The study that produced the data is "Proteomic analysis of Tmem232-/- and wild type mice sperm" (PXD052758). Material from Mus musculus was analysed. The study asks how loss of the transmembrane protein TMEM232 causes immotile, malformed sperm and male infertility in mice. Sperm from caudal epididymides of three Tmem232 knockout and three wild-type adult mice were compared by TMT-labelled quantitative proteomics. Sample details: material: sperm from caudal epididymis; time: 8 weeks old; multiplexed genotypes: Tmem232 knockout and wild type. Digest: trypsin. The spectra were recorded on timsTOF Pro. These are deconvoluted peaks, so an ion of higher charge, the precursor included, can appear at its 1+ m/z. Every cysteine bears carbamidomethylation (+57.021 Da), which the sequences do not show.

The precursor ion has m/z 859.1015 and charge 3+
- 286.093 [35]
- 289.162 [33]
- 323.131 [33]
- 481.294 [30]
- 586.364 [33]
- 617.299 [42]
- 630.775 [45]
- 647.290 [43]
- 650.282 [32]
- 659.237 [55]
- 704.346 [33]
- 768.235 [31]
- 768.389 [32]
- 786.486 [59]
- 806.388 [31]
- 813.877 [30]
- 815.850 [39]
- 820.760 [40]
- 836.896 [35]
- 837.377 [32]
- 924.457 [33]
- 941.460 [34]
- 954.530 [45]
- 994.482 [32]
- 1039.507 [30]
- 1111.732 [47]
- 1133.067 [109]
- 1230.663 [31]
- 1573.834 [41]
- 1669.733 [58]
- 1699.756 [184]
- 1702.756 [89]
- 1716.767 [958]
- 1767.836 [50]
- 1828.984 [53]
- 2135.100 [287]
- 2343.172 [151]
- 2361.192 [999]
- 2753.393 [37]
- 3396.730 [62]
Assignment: DVPEGYSLYLAHEFFDVLPVHK (0.60); none of these (0.40)
Fragment matches: 820.760 [y21 3+], 954.530 [y8], 1039.507 [b18-H2O 2+], 1230.663 [y10], 2135.100 [y18], 2343.172 [y20-H2O], 2361.192 [y20]